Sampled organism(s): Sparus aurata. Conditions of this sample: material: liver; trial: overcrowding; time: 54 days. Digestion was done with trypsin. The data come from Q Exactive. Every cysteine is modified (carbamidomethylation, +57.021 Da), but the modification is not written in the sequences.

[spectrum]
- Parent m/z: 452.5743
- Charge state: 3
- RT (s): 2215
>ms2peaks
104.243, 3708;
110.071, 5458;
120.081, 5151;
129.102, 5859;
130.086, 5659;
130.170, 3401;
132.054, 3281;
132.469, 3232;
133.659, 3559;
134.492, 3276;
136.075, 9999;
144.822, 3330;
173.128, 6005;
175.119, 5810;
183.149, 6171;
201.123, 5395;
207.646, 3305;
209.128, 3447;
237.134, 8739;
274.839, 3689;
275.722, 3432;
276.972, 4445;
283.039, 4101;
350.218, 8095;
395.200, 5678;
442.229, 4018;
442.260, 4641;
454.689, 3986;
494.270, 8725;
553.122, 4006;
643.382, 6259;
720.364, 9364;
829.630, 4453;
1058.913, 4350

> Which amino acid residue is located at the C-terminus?
Arginine, symbol R.

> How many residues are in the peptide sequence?
Number of residues: 12.

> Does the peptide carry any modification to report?
None to report.

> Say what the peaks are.
136.075 (immonium Y) | 720.364 (y6) | 237.134 (b2) | 494.270 (y4) | 350.218 (b3) | 175.119 (y1) | 395.200 (y3) | 110.071 (immonium H)

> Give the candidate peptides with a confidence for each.
VHLSAQPEVYGR (confidence 99%)

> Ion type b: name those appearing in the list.
b2 and b3.

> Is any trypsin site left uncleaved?
No missed cleavages.

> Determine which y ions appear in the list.
y1, y3, y4 and y6.